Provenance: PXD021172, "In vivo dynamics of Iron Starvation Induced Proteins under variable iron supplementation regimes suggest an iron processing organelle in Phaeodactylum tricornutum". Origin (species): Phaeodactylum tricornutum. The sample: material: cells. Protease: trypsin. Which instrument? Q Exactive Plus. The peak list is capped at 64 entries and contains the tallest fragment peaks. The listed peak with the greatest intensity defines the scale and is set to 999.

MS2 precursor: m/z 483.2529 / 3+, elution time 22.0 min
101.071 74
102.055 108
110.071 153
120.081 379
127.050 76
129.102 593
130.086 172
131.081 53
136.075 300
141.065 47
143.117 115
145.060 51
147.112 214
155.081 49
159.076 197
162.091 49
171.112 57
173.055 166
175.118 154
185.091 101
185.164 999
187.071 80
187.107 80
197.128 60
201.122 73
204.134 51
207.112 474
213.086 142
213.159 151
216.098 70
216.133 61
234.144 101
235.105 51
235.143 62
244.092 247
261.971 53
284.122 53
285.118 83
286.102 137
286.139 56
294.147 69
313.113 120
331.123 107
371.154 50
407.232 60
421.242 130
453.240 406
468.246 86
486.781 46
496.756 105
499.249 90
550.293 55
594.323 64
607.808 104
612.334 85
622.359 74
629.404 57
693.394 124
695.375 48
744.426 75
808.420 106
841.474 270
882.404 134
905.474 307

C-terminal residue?
Lysine, i.e. K.

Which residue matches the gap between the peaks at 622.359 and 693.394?
Observed 71.035, residue mass 71.037, matched to alanine (A).

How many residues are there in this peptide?
The peptide is 14 residues long.

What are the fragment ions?
147.112 (y1 +K), 294.147 (y2 +M(ox)), 407.232 (y3 +L), 622.359 (y5 +SK), 693.394 (y6 +A), 808.420 (y7 +D), 905.474 (y8 +P), 453.240 (y8^2+), 496.756 (y9^2+ +S), 213.159 (b2 +VI), 129.102 (y1-18), 130.086 (y1-17), 744.426 (y7-64), 841.474 (y8-64), 421.242 (y8-64^2+), 185.164 (a2), 244.092 (internal-GDA), 284.122 (internal-PDA), 286.139 (internal-IGD), 331.123 (internal-GDAS), 371.154 (internal-DASP), 499.249 (internal-PDASK), 612.334 (internal-PDASKL)

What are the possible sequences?
VIGDASPDASKLM(ox)K
Reliability: 99%
Next best: n/a

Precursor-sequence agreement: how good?
A theoretical m/z of 483.2536 puts the error at -1.4 ppm.